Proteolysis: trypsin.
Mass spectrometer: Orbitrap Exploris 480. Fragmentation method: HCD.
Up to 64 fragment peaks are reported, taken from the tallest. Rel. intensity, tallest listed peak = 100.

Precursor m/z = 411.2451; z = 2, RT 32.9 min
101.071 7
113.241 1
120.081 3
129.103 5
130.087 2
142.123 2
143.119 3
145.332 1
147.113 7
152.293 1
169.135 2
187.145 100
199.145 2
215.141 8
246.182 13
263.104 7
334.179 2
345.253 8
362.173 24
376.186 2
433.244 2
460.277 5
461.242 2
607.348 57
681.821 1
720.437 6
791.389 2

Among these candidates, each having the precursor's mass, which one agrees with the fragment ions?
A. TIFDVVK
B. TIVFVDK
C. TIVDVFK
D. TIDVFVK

A fits best. b and y ions with a match: 7 for A, 4 for B, 4 for C and 5 for D.

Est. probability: 0.99
Annotation: 147.11 is y1; 246.18 is y2; 345.25 is y3; 460.28 is y4; 607.35 is y5; 720.44 is y6; 215.14 is b2; 129.10 is y1-H2O; 130.09 is y1-NH3; 187.15 is a2; 199.15 is internal-VV; 263.10 is internal-FD; 362.17 is internal-FDV; 376.19 is internal-IFD; 461.24 is internal-FDVV; 120.08 is Imm-F